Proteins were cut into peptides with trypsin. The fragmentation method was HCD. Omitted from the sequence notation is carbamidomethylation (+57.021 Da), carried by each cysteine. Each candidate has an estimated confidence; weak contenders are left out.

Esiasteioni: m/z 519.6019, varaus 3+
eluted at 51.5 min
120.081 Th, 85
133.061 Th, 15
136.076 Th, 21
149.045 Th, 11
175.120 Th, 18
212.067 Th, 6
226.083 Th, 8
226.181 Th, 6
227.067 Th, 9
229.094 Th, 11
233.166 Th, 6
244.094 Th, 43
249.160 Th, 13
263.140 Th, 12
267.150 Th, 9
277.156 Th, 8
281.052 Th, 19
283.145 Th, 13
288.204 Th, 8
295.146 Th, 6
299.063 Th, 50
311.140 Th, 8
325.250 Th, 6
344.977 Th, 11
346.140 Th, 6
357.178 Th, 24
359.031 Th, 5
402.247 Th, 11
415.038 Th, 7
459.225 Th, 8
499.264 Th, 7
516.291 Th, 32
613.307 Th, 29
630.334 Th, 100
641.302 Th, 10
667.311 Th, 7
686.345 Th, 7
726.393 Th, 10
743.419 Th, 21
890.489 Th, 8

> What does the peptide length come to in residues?
Residues: 12.

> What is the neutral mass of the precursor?
Subtract 1.00728 from the m/z and multiply the result by 3: 1555.784 Da.

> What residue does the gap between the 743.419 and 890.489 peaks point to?
gap=147.070; residue=phenylalanine (F); residue mass=147.068

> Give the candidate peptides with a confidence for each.
DQLYFFINNNIR, confident

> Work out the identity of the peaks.
175.120 → y1
288.204 → y2
402.247 → y3
516.291 → y4
630.334 → y5
743.419 → y6
890.489 → y7
244.094 → b2
357.178 → b3
667.311 → b5
499.264 → y4-NH3
613.307 → y5-NH3
726.393 → y6-NH3
226.083 → b2-H2O
227.067 → b2-NH3
229.094 → int NN
249.160 → int LY-CO
267.150 → int FF-CO
277.156 → int LY
283.145 → int YF-CO
295.146 → int FF
311.140 → int YF
120.081 → imm. F
136.076 → imm. Y

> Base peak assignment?
The m/z 630.334 peak is y5, meaning the last 5 residues (NNNIR), charge 1+.

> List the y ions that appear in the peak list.
y1, y2, y3, y4, y5, y6 and y7.